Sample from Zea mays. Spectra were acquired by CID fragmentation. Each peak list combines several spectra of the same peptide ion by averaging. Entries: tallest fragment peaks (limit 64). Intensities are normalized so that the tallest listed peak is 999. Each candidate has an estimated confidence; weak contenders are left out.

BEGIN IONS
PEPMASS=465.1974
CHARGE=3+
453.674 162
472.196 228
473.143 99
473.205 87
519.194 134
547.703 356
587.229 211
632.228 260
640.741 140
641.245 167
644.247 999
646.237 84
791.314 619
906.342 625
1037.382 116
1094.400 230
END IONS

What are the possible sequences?
#1 IWGMDFGDC[Carbamidomethyl]HR	99%

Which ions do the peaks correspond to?
453.674 (y7 2+) | 472.196 (y3) | 473.205 (y3 M+1) | 519.194 (y8 2+) | 547.703 (y9 2+) | 587.229 (y4) | 632.228 (y10-NH3 2+) | 640.741 (y10 2+) | 641.245 (y10 2+ M+1) | 644.247 (y5) | 791.314 (y6) | 906.342 (y7) | 1037.382 (y8) | 1094.400 (y9)

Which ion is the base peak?
It is y5 at m/z 644.247: the last 5 residues (GDCHR), charge 1+.

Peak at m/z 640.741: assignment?
The identity of the m/z 640.741 peak is y10 2+: the last 10 residues (WGMDFGDCHR), charge 2+.